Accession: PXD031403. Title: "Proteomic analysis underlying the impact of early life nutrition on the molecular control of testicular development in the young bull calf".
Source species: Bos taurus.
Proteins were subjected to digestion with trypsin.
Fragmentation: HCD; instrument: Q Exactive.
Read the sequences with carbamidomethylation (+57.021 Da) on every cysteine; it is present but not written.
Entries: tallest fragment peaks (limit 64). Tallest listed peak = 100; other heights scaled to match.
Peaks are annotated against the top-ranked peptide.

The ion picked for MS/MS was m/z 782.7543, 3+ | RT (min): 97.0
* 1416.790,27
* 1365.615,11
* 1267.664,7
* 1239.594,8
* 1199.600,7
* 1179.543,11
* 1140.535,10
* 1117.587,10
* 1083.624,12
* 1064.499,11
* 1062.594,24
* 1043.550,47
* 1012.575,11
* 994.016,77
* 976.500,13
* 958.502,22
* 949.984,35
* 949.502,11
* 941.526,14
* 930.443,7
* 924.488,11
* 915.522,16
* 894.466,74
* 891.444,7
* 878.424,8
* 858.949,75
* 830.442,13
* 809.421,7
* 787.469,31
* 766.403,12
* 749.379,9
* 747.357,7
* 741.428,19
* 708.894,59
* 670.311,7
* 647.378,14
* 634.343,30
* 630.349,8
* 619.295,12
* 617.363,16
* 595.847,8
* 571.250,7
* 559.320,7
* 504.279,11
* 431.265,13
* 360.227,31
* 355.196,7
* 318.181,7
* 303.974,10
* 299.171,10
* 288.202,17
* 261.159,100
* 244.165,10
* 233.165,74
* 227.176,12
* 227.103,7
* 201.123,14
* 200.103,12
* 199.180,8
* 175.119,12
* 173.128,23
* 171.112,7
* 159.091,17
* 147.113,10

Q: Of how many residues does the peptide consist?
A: Peptide length = 22 residues.

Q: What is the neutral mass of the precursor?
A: From (m/z − 1.00728) × 3 we get 2345.241 Da.

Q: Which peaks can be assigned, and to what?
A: 261.159 b2, 994.016 y19(2+), 858.949 y16(2+), 894.466 y17(2+), 233.165 a2, 708.894 y12(2+), 1043.550 y20(2+), 949.984 y18-NH3(2+), 360.227 b3, 787.469 y7, 1416.790 y12, 1062.594 y9, 173.128 internal-IS-CO, 958.502 y18(2+), 288.202 y2, 915.522 y8, 617.363 y5, 201.123 internal-IS, 431.265 b4, 830.442 y15(2+), 175.119 y1, 227.176 internal-LI, 766.403 y13(2+), 200.103 internal-AQ, 504.279 y4, 299.171 internal-VAQ, 595.847 y10(2+), 199.180 internal-LI-CO, 171.112 internal-VA, 318.181 internal-FVA, 355.196 internal-PEK, 227.103 internal-PE, 559.320 b5

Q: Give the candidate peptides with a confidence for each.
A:
1. LFVAQAGGADPEKFQGLISELR (0.99)